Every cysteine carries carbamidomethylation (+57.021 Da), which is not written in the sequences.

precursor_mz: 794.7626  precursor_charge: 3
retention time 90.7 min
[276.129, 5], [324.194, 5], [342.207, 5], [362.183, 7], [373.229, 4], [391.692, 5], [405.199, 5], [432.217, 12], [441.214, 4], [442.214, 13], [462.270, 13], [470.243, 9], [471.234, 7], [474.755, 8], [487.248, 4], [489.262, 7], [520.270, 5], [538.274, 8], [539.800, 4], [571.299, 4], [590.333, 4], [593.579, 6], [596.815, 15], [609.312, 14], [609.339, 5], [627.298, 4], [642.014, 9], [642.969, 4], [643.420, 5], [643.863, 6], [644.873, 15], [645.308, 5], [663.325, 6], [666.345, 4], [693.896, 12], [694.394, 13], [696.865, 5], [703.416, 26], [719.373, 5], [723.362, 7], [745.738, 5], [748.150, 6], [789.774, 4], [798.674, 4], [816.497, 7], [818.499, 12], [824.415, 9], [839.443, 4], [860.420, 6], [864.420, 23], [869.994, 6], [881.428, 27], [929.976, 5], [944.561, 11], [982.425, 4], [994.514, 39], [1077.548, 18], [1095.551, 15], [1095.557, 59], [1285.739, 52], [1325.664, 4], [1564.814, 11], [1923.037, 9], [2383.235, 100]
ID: HVGMIAGGTGITPMLQIIQAVM[+15.9949]K
ID confidence: very likely
Next best: HVGMIAGGTGITPM[+15.9949]LQIIQAVMK (long shot)
Mods: oxidation on M22; Calculated mass: 2381.2633 Da; Precursor error: +1.1 ppm; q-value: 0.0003; Measured neutral mass: 2381.266 Da; Order not fixed by the main ion series: H1-I5, M14-Q16, I18-K23
Matched peaks, taking the likeliest candidate:
1095.557 b12
994.514 b11
881.428 b10
1077.548 b12-H2O
596.815 b13++
609.312 b6
432.217 b10-H2O++
1564.814 b16
824.415 b9
470.243 internal PMLQ
538.274 b5
723.362 b8
362.183 b8++
520.270 b5-H2O
666.345 b7
839.443 b17++
441.214 b10++

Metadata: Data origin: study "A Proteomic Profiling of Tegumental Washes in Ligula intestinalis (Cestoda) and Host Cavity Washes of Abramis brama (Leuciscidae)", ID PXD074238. Recorded for this sample: extract: PBS wash with protease inhibitors. The digest was prepared with trypsin. Mass spectrometer used: timsTOF Pro.